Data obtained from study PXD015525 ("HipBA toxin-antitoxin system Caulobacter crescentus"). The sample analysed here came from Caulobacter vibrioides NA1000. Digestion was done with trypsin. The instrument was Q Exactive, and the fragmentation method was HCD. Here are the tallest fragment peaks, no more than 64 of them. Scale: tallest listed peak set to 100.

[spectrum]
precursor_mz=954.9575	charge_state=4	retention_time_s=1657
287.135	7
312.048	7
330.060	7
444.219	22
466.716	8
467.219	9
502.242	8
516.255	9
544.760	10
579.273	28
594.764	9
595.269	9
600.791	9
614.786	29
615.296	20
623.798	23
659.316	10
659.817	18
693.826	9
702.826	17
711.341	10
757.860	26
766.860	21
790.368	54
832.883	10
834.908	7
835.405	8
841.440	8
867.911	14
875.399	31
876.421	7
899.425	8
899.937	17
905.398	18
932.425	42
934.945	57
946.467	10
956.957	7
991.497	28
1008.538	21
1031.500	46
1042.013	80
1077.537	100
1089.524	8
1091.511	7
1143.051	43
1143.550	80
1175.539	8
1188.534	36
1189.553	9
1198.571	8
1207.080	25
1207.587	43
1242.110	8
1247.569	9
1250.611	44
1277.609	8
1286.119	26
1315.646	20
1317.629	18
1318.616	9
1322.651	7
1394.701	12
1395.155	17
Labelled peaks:
444.219 y4
790.368 y8
905.398 y9
1188.534 y11
594.764 y11²⁺
834.908 y15²⁺
899.425 y16²⁺
934.945 y17²⁺
991.497 y18²⁺
1042.013 y19²⁺
1077.537 y20²⁺
1143.051 y21²⁺
1207.080 y22²⁺
1250.611 y23²⁺
1286.119 y24²⁺
1207.587 y35³⁺
875.399 b8
932.425 b9
466.716 b9²⁺
1031.500 b10
516.255 b10²⁺
544.760 b11²⁺
1175.539 b12
623.798 b13²⁺
1317.629 b14
659.316 b14²⁺
702.826 b15²⁺
766.860 b16²⁺
867.911 b18²⁺
1198.571 y22-NH3²⁺
1277.609 y24-NH3²⁺
579.273 b12-H2O²⁺
614.786 b13-H2O²⁺
693.826 b15-H2O²⁺
757.860 b16-H2O²⁺
287.135 int. ASQ
467.219 b9²⁺ M+1
595.269 y11²⁺ M+1
835.405 y15²⁺ M+1
1143.550 y21²⁺ M+1
Potential peptides:
* PVYHSGYAGVGSAASQMATLAERPNLPWDSSTAPGDR 0.99
Monoisotopic mass: 3815.7962 Da
Precursor mass error: +1.2 ppm
Intensity explained: 80%
Bond coverage: 20 of 36
Residues the ladder does not order: P1-V2, Y3-A8, R23-L26, P27-W28, S30-A33, P34-R37